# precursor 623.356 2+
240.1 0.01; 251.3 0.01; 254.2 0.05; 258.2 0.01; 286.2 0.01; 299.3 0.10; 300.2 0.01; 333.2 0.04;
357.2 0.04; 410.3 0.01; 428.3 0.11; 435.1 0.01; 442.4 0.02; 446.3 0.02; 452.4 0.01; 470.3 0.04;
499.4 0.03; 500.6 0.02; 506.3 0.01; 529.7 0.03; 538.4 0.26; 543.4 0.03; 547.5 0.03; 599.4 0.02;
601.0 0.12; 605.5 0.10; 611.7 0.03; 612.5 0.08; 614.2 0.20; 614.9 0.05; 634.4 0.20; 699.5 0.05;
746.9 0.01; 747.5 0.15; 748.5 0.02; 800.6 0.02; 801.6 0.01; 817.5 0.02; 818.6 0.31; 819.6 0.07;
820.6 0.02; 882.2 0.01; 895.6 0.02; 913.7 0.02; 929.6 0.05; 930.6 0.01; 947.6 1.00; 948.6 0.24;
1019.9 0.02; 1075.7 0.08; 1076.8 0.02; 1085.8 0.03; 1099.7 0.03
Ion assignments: 333.2: y3, 446.3: y4, 547.5: y5, 634.4: y6, 747.5: y7, 818.6: y8, 947.6: y9, 1075.7: y10, 538.4: y10^2, 299.3: b2, 428.3: b3, 499.4: b4, 612.5: b5, 699.5: b6, 913.7: b8, 1099.7: b10, 929.6: y9-H2O, 895.6: b8-H2O, 614.2: prec-H2O^2, 748.5: y7 13C, 819.6: y8 13C, 948.6: y9 13C, 1076.8: y10 13C
Candidates:
* [Carbamidomethyl]-IKEAISTIGEK [very likely]
Modifications: carbamidomethylation on the N-terminus | Chemical formula: C54H96N14O19 | Bonds covered: 9 of 10 | From protein: Elongation factor Ts (tsf, A6QGF7) | Taxon: Staphylococcus aureus | Order not fixed by the main ion series: G9-E10

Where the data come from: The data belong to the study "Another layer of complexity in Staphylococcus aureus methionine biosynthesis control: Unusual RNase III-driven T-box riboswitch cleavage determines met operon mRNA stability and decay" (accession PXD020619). Sample: Staphylococcus aureus subsp. aureus str. Newman. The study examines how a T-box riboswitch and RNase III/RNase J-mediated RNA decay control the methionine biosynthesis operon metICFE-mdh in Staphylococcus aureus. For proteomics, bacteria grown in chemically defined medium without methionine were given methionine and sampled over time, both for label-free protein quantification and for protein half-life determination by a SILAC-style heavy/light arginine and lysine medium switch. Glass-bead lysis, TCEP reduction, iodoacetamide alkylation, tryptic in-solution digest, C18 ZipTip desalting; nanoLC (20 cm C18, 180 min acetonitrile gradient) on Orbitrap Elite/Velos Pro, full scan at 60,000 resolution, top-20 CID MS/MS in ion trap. Sample details: strain: Newman; material: cells; medium: chemically defined medium without methionine; treatment: methionine addition after methionine deprivation; dose: 10 mM methionine. The proteins underwent trypsin digestion. Fragments were measured at unit resolution, so match them within 0.5 m/z.